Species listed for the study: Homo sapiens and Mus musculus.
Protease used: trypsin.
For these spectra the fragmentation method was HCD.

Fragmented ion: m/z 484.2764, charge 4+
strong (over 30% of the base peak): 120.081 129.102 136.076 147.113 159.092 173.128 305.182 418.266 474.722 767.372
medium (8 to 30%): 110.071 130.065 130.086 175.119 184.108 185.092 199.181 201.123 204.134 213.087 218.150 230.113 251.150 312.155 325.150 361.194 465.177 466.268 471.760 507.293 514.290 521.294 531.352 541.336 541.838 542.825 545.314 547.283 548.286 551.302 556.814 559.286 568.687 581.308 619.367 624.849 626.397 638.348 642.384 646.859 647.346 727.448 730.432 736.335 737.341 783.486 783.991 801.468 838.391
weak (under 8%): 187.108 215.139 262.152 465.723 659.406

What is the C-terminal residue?
Lysine, K.

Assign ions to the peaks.
- y1 +K, 147.113
- y2 +A, 218.150
- y3 +S, 305.182
- y4 +I, 418.266
- y5 +L, 531.352
- y6 +Q, 659.406
- b4, 545.314
- b6 +GK, 730.432
- b8++ +PD, 471.760
- b9++ +V, 521.294
- b10++ +A, 556.814
- b11++ +Y, 638.348
- y1-H2O, 129.102
- y1-NH3, 130.086
- y2-NH3, 201.123
- y6-NH3, 642.384
- int PDV, 312.155
- immonium F, 120.081
- immonium Y, 136.076

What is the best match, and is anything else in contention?
QRFIGKPDVAYQLISAK
Assignment confidence: 99%
Alternatives: none found